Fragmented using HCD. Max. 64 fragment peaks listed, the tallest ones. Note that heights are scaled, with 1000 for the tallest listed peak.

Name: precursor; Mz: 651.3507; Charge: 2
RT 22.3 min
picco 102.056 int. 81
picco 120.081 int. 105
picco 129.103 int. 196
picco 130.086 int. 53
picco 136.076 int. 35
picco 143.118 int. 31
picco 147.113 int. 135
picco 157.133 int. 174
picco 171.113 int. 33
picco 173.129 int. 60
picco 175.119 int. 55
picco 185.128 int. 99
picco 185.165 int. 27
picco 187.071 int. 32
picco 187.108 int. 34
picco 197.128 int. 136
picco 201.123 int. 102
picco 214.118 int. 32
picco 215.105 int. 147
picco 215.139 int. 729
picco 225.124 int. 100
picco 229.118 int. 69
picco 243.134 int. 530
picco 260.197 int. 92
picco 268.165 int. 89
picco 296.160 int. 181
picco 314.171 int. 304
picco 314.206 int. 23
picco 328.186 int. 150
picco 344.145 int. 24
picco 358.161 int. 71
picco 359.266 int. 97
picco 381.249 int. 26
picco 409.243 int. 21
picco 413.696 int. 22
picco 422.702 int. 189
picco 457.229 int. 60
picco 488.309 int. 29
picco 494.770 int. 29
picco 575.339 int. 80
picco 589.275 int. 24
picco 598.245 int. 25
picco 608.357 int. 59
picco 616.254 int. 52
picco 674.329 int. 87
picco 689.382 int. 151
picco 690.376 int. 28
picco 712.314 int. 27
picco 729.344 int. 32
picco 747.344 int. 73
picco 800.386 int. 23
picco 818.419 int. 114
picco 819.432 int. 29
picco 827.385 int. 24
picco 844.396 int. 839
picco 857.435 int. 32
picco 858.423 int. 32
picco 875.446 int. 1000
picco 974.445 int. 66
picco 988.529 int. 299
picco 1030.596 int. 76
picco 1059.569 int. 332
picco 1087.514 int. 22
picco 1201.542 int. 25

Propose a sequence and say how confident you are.
1) ELALGENSEVLK, probability 0.99

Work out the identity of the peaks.
147.113 y1, 260.197 y2, 359.266 y3, 488.309 y4, 575.339 y5, 689.382 y6, 818.419 y7, 875.446 y8, 988.529 y9, 494.770 y9^2, 1059.569 y10, 243.134 b2, 314.171 b3, 129.103 y1-H2O, 130.086 y1-NH3, 857.435 y8-H2O, 858.423 y8-NH3, 225.124 b2-H2O, 296.160 b3-H2O, 409.243 b4-H2O, 102.056 a1, 215.139 a2, 143.118 int. LG-CO, 157.133 int. LA-CO, 171.113 int. LG, 185.128 int. LA, 187.071 int. GE, 201.123 int. EV-CO, 229.118 int. EV

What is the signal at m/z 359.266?
The signal at m/z 359.266 is annotated y3: the last 3 residues (VLK), charge 1+.

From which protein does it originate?
Aspartate aminotransferase, mitochondrial (GOT2, P00505), residues 111 to 122.

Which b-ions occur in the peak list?
b2 and b3.